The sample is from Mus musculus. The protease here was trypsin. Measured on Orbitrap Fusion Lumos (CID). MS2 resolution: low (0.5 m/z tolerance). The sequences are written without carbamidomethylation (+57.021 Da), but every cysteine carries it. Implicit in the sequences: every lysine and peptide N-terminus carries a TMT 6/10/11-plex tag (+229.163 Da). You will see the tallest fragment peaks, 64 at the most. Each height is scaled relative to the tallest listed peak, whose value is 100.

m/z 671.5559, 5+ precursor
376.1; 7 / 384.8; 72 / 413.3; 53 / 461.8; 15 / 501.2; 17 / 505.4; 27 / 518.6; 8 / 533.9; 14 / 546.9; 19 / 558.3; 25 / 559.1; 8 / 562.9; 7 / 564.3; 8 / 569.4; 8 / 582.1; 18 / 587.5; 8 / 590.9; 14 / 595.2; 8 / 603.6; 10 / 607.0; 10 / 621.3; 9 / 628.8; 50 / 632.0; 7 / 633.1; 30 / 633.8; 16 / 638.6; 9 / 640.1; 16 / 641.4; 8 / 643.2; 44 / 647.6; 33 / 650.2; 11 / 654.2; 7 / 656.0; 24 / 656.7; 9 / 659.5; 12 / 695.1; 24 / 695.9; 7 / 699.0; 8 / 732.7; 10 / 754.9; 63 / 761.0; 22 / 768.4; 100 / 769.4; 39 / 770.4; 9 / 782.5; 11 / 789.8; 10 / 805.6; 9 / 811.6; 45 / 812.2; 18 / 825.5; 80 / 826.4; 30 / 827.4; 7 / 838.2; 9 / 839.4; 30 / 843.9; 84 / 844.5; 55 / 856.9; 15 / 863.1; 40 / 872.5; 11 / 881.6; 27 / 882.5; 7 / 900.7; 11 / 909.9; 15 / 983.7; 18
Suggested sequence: GLTGPIGPP[+15.9949]GPAGAP[+15.9949]GDKGEAGPSGPP[+15.9949]GPTGAR
Posterior probability: 35%
Not ruled out: n/a
Precursor neutral mass: 3352.743 Da
Peaks accounted for: 501.2: y5 | 768.4: y8 | 505.4: y11(2+) | 533.9: y12(2+) | 569.4: y13(2+) | 633.8: y14(2+) | 983.7: y19(2+) | 754.9: y23(3+) | 811.6: y25(3+) | 843.9: y26(3+) | 863.1: y27(3+) | 384.8: y8(2+) or b6(2+) | 413.3: y9(2+) or b7(2+) | 558.3: y6 or b4 | 825.5: b7 or y9 | 769.4: y8 M+1